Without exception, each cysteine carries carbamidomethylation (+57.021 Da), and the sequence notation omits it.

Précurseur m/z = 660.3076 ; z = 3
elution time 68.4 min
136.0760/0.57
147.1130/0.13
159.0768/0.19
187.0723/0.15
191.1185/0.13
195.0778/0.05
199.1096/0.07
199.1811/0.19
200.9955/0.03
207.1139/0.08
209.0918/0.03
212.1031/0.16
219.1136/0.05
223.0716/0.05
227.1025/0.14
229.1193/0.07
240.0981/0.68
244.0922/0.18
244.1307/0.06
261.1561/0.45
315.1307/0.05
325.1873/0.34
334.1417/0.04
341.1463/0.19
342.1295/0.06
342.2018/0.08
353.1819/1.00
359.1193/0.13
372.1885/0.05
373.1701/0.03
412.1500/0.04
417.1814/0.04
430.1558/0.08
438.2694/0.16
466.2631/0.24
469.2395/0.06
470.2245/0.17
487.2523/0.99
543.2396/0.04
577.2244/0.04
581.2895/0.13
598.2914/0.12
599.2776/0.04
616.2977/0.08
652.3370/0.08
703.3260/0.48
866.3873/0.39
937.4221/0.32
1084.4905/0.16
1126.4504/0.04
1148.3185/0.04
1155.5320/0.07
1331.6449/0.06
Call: [Gln->pyro-Glu]-QQLIDAGDAFAYSEPENK
Chance of being right: 99%
Elemental formula: C87H127N21O32; Matched intensity: 91%; From protein: leucine--tRNA ligase (SMACR_08166, A0A8S8ZKG9); Position in protein: 533-550; Taxon: Sordaria macrospora; Neutral mass: 1977.901 Da; Order taken from the database: Q1-Q2, G7-D8, P15-E16
Peak labels: 147.1130 -> y1+ +K, 261.1561 -> y2+ +N, 487.2523 -> y4+ +PE, 244.1307 -> y4++, 616.2977 -> y5+ +E, 703.3260 -> y6+ +S, 866.3873 -> y7+ +Y, 937.4221 -> y8+ +A, 1084.4905 -> y9+ +F, 1155.5320 -> y10+ +A, 240.0981 -> b2+ +[Gln->pyro-Glu]-QQ, 353.1819 -> b3+ +L, 466.2631 -> b4+ +I, 581.2895 -> b5+ +D, 652.3370 -> b6+ +A, 372.1885 -> y3-H2O+, 373.1701 -> y3-NH3+, 469.2395 -> y4-H2O+, 470.2245 -> y4-NH3+, 598.2914 -> y5-H2O+, 599.2776 -> y5-NH3+, 223.0716 -> b2-NH3+, 212.1031 -> a2+, 325.1873 -> a3+, 438.2694 -> a4+, 159.0768 -> internal DA-CO, 187.0723 -> internal DA, 191.1185 -> internal AF-CO, 199.1096 -> internal EP-CO, 209.0918 -> internal EP-H2O, 219.1136 -> internal AF, 227.1025 -> internal EP, 229.1193 -> internal ID, 244.0922 -> internal EN, 315.1307 -> internal AGDA, 334.1417 -> internal DAF, 341.1463 -> internal PEN, 342.2018 -> internal LID, 359.1193 -> internal DAGD, 136.0760 -> Imm-Y

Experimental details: This sample is of Sordaria macrospora origin. Recorded for this sample: genotype: wild type; medium: SWG medium. Digestion enzyme: trypsin. For these measurements the instrument was Q Exactive HF and fragmentation was done by HCD.